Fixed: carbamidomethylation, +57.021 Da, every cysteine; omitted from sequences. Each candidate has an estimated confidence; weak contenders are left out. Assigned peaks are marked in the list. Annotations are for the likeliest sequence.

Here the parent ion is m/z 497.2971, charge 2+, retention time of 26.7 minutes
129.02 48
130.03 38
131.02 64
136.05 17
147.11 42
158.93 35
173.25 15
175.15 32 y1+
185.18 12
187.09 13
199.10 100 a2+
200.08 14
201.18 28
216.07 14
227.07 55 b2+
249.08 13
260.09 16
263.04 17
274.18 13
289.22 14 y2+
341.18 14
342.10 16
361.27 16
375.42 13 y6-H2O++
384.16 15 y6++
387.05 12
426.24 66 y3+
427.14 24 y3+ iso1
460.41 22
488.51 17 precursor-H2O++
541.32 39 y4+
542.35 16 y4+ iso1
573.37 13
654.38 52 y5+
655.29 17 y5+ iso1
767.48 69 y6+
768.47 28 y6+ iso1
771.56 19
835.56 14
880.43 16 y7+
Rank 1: ILLLDHNR
Probability correct: 99%
Monoisotopic mass: 992.5767 Da
Error: +2.9 ppm
Share of listed intensity explained: 52%
Bond coverage: 7 of 7
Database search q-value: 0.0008
Neutral mass: 992.580 Da
Order not shown by the fragments: none

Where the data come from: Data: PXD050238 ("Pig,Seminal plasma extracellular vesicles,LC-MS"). Material from Sus scrofa domesticus was analysed. Experimental condition: strain: Yorkshire; material: seminal plasma extracellular vesicles; extract: ultracentrifugation-isolated vesicles, urea lysis, FASP trypsin digest. The peptides result from digestion with trypsin. Mass spectrometer Orbitrap Fusion, fragmentation HCD. Fragment m/z values are accurate only to about 0.5.